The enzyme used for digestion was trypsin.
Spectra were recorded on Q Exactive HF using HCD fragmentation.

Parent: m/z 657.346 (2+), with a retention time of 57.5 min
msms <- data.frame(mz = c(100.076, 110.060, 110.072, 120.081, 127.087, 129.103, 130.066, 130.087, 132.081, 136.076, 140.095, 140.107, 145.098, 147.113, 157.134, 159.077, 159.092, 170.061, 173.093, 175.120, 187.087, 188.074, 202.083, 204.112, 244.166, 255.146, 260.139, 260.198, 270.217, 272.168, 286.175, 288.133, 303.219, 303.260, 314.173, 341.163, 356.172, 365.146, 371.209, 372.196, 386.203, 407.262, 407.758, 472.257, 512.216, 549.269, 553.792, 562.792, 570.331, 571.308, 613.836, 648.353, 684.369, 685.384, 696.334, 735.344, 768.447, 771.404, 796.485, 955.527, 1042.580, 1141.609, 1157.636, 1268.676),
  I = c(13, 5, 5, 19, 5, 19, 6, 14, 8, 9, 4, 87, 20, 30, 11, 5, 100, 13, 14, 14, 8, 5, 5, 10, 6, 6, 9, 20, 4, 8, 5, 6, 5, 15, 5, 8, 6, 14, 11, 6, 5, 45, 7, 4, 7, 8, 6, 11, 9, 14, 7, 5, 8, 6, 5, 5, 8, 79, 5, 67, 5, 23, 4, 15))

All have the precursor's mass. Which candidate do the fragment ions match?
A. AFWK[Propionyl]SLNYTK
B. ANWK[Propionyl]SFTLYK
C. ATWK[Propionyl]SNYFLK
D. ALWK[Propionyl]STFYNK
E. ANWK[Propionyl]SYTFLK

(C)
The number of matched b and y ions is 1 for A, 1 for B, 11 for C, 3 for D and 3 for E.

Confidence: 0.90
Peak annotations:
147.113 y(1)
260.198 y(2)
407.262 y(3)
570.331 y(4)
684.369 y(5)
771.404 y(6)
386.203 y(6) 2+
955.527 y(7)
1141.609 y(8)
571.308 y(8) 2+
173.093 b(2)
129.103 y(1)-H2O
130.087 y(1)-NH3
562.792 y(8)-NH3 2+
341.163 b(3)-H2O
145.098 a(2)
648.353 precursor-H2O 2+
202.083 int(SN)
260.139 int(TW-CO)
288.133 int(TW)
365.146 int(SNY)
371.209 int(WK[Propionyl])
472.257 int(TWK[Propionyl])
512.216 int(SNYF)
549.269 int(K[Propionyl]SNY)
120.081 imm F
136.076 imm Y
159.092 imm W